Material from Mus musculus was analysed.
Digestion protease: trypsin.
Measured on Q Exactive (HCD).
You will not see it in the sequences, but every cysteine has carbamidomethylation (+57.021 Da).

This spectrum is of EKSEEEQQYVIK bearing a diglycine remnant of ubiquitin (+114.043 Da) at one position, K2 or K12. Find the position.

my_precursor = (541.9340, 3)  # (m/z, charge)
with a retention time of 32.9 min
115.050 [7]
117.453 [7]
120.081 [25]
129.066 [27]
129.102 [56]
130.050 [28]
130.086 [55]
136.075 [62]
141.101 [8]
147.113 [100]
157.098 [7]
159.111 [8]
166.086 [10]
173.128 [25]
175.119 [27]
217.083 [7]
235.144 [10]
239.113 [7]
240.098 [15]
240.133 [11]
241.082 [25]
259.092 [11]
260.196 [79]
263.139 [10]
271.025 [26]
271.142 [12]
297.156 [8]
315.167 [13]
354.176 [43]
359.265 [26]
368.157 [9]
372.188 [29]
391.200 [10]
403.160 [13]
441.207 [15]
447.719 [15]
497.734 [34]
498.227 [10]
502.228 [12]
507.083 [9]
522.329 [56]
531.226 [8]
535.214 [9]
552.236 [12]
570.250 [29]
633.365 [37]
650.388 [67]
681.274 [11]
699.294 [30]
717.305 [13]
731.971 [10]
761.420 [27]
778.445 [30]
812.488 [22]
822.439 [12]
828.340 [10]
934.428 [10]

Looking at y1 at 147.113, y2 at 260.196 and y5 at 650.388, the match is with K2, not with K12. It sits on K2: EK[GG]SEEEQQYVIK.

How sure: 99%
Peaks accounted for: 129.102 is y1-H2O | 130.086 is y1-NH3 | 136.075 is imm(Y) | 147.113 is y1 | 217.083 is internal SE | 235.144 is internal YV-CO | 241.082 is internal EE-H2O | 259.092 is internal EE | 260.196 is y2 | 263.139 is internal YV | 354.176 is b2-H2O | 359.265 is y3 | 372.188 is b2 | 391.200 is internal QYV | 441.207 is b3-H2O | 522.329 is y4 | 570.250 is b4-H2O | 633.365 is y5-NH3 | 650.388 is y5 | 699.294 is b5-H2O | 717.305 is b5 | 761.420 is y6-NH3 | 778.445 is y6 | 828.340 is b6-H2O